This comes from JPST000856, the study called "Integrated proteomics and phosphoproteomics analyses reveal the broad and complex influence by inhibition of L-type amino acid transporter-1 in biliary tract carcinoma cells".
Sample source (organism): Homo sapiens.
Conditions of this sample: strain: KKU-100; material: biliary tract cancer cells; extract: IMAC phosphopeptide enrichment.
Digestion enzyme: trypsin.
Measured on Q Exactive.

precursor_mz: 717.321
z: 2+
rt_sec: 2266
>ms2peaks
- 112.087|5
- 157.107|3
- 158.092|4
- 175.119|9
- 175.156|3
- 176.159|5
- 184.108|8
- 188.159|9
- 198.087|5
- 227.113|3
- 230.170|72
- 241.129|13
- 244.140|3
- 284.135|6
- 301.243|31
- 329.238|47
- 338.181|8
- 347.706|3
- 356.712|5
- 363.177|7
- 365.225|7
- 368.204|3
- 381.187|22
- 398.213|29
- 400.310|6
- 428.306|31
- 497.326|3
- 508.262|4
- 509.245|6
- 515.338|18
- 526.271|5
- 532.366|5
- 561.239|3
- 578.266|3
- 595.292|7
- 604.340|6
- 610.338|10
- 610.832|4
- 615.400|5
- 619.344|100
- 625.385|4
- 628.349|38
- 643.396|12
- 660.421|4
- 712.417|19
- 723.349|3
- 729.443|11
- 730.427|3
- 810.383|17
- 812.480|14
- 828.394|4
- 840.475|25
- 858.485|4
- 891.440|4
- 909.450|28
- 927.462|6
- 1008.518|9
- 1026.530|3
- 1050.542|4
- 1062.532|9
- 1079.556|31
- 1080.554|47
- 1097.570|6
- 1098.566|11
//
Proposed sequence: [TMT6plex]-VVSQS[Phospho]QPGS[Phospho]R
Estimated probability: 95%
Modified residues: a TMT 6/10/11-plex tag on the N-terminus, phosphorylation on S5 and phosphorylation on S9; Molecular formula: C50[13C]4H95N16[15N]O24P2; Explained intensity: 39%; Bonds covered: 5 of 9; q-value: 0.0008; Protein match: Isoform 4 of CLIP-associating protein 1 (CLASP1, Q7Z460-4); Protein positions: 683-692
Fragment matches:
y1	175.119
b1	329.238
b2	428.306
b3	515.338
b4	643.396
y1-H2O	157.107
y1-NH3	158.092
y2-H3PO4	244.140
y4-H3PO4	398.213
y5-H3PO4	526.271
b3-H2O	497.326
b4-H2O	625.385
b5-H3PO4	712.417
b6-H3PO4	840.475
a1	301.243
a2	400.310
a4	615.400
Imm-R-NH3	112.087
whole tag	230.170